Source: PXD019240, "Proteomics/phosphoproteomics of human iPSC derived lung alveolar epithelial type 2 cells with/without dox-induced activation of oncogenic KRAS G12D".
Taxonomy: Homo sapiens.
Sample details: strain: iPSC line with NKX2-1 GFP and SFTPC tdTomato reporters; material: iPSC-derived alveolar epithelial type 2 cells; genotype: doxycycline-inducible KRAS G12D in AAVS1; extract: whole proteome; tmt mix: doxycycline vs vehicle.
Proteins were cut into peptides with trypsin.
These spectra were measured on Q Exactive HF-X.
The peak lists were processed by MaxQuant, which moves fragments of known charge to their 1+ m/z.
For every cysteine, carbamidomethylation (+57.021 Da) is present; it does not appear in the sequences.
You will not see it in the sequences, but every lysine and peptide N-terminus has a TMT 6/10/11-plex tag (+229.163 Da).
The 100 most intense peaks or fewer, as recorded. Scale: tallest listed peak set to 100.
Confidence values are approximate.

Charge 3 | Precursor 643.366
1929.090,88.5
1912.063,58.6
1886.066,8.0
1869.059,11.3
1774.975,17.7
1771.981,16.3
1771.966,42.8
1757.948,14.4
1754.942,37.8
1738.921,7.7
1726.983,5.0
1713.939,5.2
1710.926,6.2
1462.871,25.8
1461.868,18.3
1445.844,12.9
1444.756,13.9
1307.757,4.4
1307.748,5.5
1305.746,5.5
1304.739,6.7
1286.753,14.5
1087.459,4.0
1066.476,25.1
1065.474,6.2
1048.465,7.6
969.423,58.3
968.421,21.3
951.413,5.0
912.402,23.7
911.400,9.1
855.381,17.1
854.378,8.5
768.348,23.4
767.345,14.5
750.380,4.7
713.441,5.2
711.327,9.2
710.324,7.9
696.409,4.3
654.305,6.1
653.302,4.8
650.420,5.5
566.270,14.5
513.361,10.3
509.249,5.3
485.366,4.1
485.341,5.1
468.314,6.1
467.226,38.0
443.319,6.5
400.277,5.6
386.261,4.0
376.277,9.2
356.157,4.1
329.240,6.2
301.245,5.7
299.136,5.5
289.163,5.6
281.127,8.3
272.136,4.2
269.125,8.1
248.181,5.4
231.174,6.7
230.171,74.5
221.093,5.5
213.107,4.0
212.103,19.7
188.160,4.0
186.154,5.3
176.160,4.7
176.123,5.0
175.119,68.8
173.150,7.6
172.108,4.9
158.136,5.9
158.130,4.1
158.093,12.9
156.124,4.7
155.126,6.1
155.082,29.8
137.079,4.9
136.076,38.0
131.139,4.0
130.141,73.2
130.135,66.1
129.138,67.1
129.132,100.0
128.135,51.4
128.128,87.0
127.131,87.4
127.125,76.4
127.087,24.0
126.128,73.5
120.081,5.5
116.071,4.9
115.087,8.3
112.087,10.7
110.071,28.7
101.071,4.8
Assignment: VRPMYLKDYER
Certainty: 99%
Next best: none close
Mods: only the fixed ones | Molecular formula: C82[13C]8H144N20[15N]2O22S | Theoretical neutral mass: 1927.0755 Da | Share of listed intensity explained: 52% | Bond coverage: 5 of 10 | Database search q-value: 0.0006 | Protein: Protein KRI1 homolog (KRI1, Q8N9T8) | Protein positions: 110-120
Fragment ions:
y1 +R: 175.119
y3 +YE: 467.226
b1 +V: 329.240
b2 +R: 485.341
b4 +PM: 713.441
b8: 1461.868
y1-NH3: 158.093
b2-NH3: 468.314
b4-NH3: 696.409
a1: 301.245
immonium R-NH3: 112.087
immonium Y: 136.076
cleaved tag: 230.171
reporter ion: 126.128
reporter ion: 127.125
reporter ion: 127.131
reporter ion: 128.128
reporter ion: 128.135
reporter ion: 129.132
reporter ion: 129.138
reporter ion: 130.135
reporter ion: 130.141
reporter ion: 131.139
immonium Y M+1: 137.079
y1 M+1: 176.123
cleaved tag M+1: 231.174
b8 M+1: 1462.871